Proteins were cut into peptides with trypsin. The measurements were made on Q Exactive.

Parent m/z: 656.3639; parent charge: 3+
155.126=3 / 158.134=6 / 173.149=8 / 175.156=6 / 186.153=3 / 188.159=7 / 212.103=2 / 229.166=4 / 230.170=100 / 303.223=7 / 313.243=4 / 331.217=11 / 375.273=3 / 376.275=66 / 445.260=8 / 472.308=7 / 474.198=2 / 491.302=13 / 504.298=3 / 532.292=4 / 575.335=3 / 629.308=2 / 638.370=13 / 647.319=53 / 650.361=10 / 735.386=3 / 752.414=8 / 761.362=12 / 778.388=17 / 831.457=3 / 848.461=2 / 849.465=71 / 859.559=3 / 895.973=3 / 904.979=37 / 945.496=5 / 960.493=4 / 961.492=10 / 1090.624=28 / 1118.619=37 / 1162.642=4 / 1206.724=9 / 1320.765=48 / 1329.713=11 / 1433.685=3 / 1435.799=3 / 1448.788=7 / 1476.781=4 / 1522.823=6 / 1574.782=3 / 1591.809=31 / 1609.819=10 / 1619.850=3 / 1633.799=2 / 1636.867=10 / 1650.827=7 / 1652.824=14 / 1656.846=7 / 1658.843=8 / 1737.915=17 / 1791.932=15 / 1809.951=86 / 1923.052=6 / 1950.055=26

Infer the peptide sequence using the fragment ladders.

Precursor at m/z 656.3639 and 3+, hence neutral mass 1966.070 Da.

We read the y series from the C-terminus, starting from water plus a proton (19.018):
y1 376.275: +357.257 = K(+229.16)
y2 491.302: +115.027 = D
y3 638.370: +147.068 = F
y4 752.414: +114.044 = N
y5 849.465: +97.051 = P
y6 1206.724: +357.259 = K(+229.16)
y7 1320.765: +114.041 = N
y8 1435.799: +115.034 = D
y9 1522.823: +87.024 = S
y10 1636.867: +114.044 = N
Last y ion to MH+: 330.21 = T with the terminal +229.16

Series: b; read from: N-terminus; start: a proton (1.007):
b1 331.217: +330.210 = T with the terminal +229.16
b2 445.260: +114.043 = N
b3 532.292: +87.032 = S
b4 647.319: +115.027 = D
b5 761.362: +114.043 = N
b6 1118.619: +357.257 = K(+229.16)
b8 1329.713: +211.094 = possibly N + P
b9 1476.781: +147.068 = F
b10 1591.809: +115.028 = D
Subtract the last b ion from the whole peptide (MH+, less water): 357.26 = K(+229.16)

Peptide matched to the spectrum: [TMT6plex]-TNSDNK[TMT6plex]PNFDK[TMT6plex], computed mass 1966.073 Da.

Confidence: high, 99%
Ions assigned:
- int PN, 212.103
- cleaved tag, 230.170
- a1, 303.223
- b1, 331.217
- y1, 376.275
- b2, 445.260
- int NK[TMT6plex], 472.308
- int PNFD, 474.198
- y2, 491.302
- a3, 504.298
- b3, 532.292
- b4-18, 629.308
- y3, 638.370
- b4, 647.319
- p-18^3+, 650.361
- y4-17, 735.386
- y4, 752.414
- b5, 761.362
- y5-18, 831.457
- y5, 849.465
- a6, 1090.624
- b6, 1118.619
- y6, 1206.724
- y7, 1320.765
- b8, 1329.713
- y8, 1435.799
- a9, 1448.788
- b9, 1476.781
- y9, 1522.823
- b10-17, 1574.782
- b10, 1591.809
- y10-17, 1619.850
- y10, 1636.867